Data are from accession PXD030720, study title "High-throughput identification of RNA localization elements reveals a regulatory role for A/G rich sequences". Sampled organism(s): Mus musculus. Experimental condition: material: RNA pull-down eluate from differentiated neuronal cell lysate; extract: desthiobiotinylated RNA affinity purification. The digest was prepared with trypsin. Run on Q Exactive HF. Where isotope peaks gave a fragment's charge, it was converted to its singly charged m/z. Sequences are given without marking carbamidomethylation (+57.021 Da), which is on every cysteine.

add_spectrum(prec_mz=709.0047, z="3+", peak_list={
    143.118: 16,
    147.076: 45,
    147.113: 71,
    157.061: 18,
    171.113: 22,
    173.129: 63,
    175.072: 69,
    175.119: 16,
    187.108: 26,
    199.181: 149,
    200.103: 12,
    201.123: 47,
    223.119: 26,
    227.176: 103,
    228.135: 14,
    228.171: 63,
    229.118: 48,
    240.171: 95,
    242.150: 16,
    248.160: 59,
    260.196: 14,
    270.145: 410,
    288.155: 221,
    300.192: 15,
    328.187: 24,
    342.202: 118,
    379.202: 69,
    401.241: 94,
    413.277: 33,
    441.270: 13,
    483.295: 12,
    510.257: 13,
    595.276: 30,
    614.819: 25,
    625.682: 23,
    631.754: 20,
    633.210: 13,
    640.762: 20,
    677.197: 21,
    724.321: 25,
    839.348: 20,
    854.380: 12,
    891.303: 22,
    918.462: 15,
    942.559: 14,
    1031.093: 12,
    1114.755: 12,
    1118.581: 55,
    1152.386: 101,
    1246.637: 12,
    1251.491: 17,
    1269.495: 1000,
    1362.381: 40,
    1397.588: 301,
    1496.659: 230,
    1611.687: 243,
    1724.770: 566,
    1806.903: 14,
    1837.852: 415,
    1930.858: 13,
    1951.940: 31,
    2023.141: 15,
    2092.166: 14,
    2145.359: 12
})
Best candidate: SSILLDVKPW[Dioxidation]DDETDMTK (very likely, 85%)
Mods: dioxidation on W10
Precursor error: -0.5 ppm
Backbone bonds with an ion: 13 of 17
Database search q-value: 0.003
Residues the ladder does not order: P9-D11, T14-D15
Identified fragments:
ion	m/z
a2	147.076
y1	147.113
b2-H2O	157.061
SI-CO internal	173.129
b2	175.072
IL-CO internal	199.181
SI internal	201.123
IL internal	227.176
VK internal	228.171
LD internal	229.118
y2	248.160
b3-H2O	270.145
b3	288.155
LDV internal	328.187
LLD internal	342.202
y3	379.202
b4	401.241
LLDV internal	441.270
y5	595.276
y6	724.321
y7	839.348
y14-NH3^2	854.380
y10-H2O	1251.491
y10	1269.495
y11	1397.588
y12	1496.659
y13	1611.687
y14	1724.770
y15	1837.852